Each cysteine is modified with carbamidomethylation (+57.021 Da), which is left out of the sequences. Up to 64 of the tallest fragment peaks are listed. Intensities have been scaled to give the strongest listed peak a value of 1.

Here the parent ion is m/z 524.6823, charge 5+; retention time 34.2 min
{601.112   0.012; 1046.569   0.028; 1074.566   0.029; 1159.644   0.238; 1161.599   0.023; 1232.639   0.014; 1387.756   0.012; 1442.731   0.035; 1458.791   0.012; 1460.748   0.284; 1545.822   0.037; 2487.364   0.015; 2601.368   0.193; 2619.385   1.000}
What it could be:
#1 RGRGREPGAHSALDTREEKRLLD (tentative)
Fragment ions:
* 2619.385 = precursor
* 1460.748 = b14
* 1159.644 = y9
* 1545.822 = y13
* 1442.731 = b14-H2O
* 1074.566 = b10
* 1046.569 = a10
* 1161.599 = b11
* 1232.639 = b12
* 1387.756 = y11
* 1458.791 = y12

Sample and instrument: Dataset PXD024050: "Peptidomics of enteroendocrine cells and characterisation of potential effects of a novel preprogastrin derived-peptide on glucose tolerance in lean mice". organism=Mus musculus. Prep note: protease digestion skipped. The mass spectrometer used for acquisition was Q Exactive.